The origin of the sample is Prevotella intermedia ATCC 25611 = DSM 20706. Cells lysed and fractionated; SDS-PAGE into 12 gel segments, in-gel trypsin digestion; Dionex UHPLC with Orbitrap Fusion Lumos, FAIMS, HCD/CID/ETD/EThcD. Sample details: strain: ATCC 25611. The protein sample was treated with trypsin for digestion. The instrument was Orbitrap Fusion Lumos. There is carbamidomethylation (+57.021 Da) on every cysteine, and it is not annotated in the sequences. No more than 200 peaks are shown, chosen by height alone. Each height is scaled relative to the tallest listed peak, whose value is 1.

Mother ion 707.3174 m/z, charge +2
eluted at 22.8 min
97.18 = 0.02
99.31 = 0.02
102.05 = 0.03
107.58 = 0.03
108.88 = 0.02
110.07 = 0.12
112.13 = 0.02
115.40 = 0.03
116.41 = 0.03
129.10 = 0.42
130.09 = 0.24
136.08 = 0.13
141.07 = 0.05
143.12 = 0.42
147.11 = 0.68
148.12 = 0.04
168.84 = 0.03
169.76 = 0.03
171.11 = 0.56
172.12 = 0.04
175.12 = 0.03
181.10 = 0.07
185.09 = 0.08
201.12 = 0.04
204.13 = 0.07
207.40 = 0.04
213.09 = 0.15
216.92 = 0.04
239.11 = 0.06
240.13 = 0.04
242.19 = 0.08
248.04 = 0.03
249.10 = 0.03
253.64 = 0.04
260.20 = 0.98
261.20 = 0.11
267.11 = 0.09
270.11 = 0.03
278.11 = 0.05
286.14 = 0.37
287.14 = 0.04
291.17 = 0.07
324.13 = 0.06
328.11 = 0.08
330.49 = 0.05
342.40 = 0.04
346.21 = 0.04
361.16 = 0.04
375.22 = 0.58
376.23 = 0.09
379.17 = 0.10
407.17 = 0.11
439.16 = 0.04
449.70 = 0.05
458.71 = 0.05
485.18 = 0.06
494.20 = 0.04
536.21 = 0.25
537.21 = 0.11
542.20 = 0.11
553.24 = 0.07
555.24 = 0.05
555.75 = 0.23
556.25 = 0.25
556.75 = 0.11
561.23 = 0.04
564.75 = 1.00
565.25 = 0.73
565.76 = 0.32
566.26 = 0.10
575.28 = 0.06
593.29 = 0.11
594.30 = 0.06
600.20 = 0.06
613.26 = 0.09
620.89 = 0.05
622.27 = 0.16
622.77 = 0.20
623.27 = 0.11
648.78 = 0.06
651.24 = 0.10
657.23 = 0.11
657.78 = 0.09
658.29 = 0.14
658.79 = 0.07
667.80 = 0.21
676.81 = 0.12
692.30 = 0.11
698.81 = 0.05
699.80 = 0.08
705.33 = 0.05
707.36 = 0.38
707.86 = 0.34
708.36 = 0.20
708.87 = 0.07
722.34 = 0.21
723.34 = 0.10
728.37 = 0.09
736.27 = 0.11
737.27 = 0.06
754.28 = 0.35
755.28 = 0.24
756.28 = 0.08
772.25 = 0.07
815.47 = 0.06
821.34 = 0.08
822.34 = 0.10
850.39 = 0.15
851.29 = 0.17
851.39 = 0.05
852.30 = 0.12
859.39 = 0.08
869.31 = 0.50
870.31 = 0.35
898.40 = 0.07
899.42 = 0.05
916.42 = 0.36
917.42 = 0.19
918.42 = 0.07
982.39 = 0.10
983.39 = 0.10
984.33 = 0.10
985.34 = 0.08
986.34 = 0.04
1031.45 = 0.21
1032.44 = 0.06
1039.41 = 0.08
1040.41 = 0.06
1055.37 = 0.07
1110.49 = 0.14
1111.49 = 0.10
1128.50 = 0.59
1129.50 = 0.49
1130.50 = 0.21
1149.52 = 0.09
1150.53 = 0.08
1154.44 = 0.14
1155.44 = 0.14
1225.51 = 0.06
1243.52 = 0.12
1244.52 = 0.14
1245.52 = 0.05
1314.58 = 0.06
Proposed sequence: VADPDGHEW[Dioxidation]DLK [highly likely]
Modified residues: dioxidation on W9 | Elemental formula: C61H88N16O23 | Theoretical neutral mass: 1412.6208 Da | Cleavages seen: 11 of 11 | Neutral mass: 1412.620 Da | Order not shown by the fragments: none
Interpreted peaks:
  564.75 y9^2+
  260.20 y2
  565.25 y9^2+ isotope
  147.11 y1
  1128.50 y9
  375.22 y3
  171.11 b2
  1129.50 y9 isotope
  143.12 a2
  129.10 y1-H2O
  286.14 b3
  916.42 y7
  754.28 internal PDGHEW[Dioxidation]
  565.76 y9^2+ 2nd isotope
  556.25 y9-H2O^2+ isotope
  536.21 internal PDGHE
  755.28 internal PDGHEW[Dioxidation] isotope
  130.09 y1-NH3
  555.75 y9-H2O^2+
  722.34 y5
  1031.45 y8
  1130.50 y9 2nd isotope
  622.77 y10^2+ isotope
  917.42 y7 isotope
  622.27 y10^2+
  213.09 internal DP
  1244.52 y10 isotope
  1154.44 b10
  1155.44 b10 isotope
  1110.49 y9-H2O
  1243.52 y10
  110.07 immonium H
  692.30 b7
  261.20 y2 isotope
  556.75 y9-H2O^2+ 2nd isotope
  593.29 y4
  537.21 internal PDGHE isotope
  623.27 y10^2+ 2nd isotope
  542.20 internal GHEW[Dioxidation]
  407.17 internal PDGH
  723.34 y5 isotope
  566.26 y9^2+ 3rd isotope
  1111.49 y9-H2O isotope
  376.23 y3 isotope
  267.11 internal HE
  613.26 y10-H2O^2+
  657.78 y11^2+
  756.28 internal PDGHEW[Dioxidation] 2nd isotope
  1039.41 b9
  821.34 b8
  859.39 y6
  328.11 internal DPD
  185.09 internal DP-CO
  242.19 y2-H2O
  918.42 y7 2nd isotope
  898.40 y7-H2O
  485.18 internal HEW[Dioxidation]
  1032.44 y8 isotope
  1040.41 b9 isotope
  594.30 y4 isotope
  324.13 internal GHE
  648.78 y11-H2O^2+
  600.20 internal HEW[Dioxidation]D
  1225.51 y10-H2O
  575.28 y4-H2O
  239.11 internal HE-CO
  458.71 y7^2+
  1245.52 y10 2nd isotope
  449.70 y7-H2O^2+
  555.24 b6
  287.14 b3 isotope
  148.12 y1 isotope
  172.12 b2 isotope
  439.16 internal DGHE
  270.11 internal PDG
  249.10 internal HE-H2O
  102.05 immonium E